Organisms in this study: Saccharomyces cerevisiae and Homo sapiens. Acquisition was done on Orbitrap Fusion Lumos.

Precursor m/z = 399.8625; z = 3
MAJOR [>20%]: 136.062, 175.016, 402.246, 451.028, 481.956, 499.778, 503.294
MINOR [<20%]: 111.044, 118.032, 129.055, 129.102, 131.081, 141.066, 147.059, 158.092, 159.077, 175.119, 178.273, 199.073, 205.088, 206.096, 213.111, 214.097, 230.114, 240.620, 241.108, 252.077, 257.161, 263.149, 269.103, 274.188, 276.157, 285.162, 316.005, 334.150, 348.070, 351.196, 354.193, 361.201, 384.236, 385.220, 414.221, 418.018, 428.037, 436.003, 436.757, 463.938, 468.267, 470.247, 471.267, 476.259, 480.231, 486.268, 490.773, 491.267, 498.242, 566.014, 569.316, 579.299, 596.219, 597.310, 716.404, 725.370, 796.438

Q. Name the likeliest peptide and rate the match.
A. TGS[Phospho]RGGVTQVR
Match confidence: firm, 99%

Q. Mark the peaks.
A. a2 at 131.08, b2-H2O at 141.07, y1-NH3 at 158.09, b2 at 159.08, y1 at 175.12, y2-NH3 at 257.16, y2 at 274.19, y3-H2O at 384.24, y3-NH3 at 385.22, y3 at 402.25, y8++ at 436.76, y9-H3PO4++ at 471.27, y4-NH3 at 486.27, b6-H3PO4 at 498.24, y10-H3PO4++ at 499.78, y4 at 503.29, b6 at 596.22, b7-H3PO4 at 597.31, y7 at 716.40

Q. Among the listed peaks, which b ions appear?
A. b2 and b6.

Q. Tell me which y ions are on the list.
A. y1, y2, y3, y4, y7 and y8.

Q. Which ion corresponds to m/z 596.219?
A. The ion observed at m/z 596.219 is b6. It represents the first 6 residues (TGSRGG), charge 1+.